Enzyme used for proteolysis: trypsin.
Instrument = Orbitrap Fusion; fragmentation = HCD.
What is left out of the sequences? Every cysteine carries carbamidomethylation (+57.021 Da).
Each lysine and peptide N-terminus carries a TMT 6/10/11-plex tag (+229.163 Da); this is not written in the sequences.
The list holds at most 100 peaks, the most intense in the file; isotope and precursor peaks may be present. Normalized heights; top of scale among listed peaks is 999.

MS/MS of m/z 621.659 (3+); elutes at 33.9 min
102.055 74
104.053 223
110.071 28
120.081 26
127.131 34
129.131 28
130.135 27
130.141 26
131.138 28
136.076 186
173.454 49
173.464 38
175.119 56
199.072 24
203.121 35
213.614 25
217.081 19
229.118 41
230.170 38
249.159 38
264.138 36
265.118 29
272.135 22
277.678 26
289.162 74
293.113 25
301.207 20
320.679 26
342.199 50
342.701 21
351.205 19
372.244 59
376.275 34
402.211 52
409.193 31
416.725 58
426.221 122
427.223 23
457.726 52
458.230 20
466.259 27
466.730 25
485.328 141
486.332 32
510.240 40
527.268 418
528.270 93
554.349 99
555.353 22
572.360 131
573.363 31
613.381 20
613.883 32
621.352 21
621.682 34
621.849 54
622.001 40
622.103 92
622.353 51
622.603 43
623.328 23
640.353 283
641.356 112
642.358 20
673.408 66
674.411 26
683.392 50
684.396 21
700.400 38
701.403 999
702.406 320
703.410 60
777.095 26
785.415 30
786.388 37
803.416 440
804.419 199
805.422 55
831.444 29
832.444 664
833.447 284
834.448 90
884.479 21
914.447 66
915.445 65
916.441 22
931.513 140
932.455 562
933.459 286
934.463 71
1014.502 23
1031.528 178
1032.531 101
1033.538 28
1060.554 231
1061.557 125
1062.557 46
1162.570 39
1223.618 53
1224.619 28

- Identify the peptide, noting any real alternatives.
  AALSEMVEYITHNR
Posterior probability: 0.99

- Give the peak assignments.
  imm(E) 102.055
imm(M) 104.053
imm(H) 110.071
tag reporter 127.131
tag reporter 129.131
tag reporter 130.135
tag reporter 130.141
tag reporter 131.138
imm(Y) 136.076
y_1 175.119
internal-SE-H2O 199.072
y_3++ 213.614
internal-SE 217.081
internal-VE 229.118
whole tag 230.170
y_4++ 264.138
internal-EY-CO 265.118
y_2-NH3 272.135
y_2 289.162
internal-EY 293.113
b_1 301.207
y_5++ 320.679
b_2 372.244
y_6++ 402.211
y_3-NH3 409.193
y_3 426.221
y_3 isotope 427.223
y_7-H2O++ 457.726
y_7-H2O++ isotope 458.230
y_7++ 466.730
b_3 485.328
b_3 isotope 486.332
y_4-NH3 510.240
y_4 527.268
y_4 isotope 528.270
b_4-H2O 554.349
b_4-H2O isotope 555.353
b_4 572.360
b_4 isotope 573.363
y_5-NH3 623.328
y_5 640.353
y_5 isotope 641.356
y_5 2nd isotope 642.358
a_5 673.408
a_5 isotope 674.411
b_5-H2O 683.392
b_5-H2O isotope 684.396
b_5 701.403
b_5 isotope 702.406
b_5 2nd isotope 703.410
y_6-NH3 786.388
y_6 803.416
y_6 isotope 804.419
y_6 2nd isotope 805.422
b_6 832.444
b_6 isotope 833.447
b_6 2nd isotope 834.448
y_7-H2O 914.447
y_7-H2O isotope 915.445
y_7-H2O 2nd isotope 916.441
b_7 931.513
y_7 932.455
y_7 isotope 933.459
y_7 2nd isotope 934.463
y_8-NH3 1014.502
y_8 1031.528
y_8 isotope 1032.531
y_8 2nd isotope 1033.538
b_8 1060.554
b_8 isotope 1061.557
b_8 2nd isotope 1062.557
y_9 1162.570
b_9 1223.618
b_9 isotope 1224.619

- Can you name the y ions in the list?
  y1, y2, y3, y4, y5, y6, y7, y8 and y9.

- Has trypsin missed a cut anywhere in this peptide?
  None.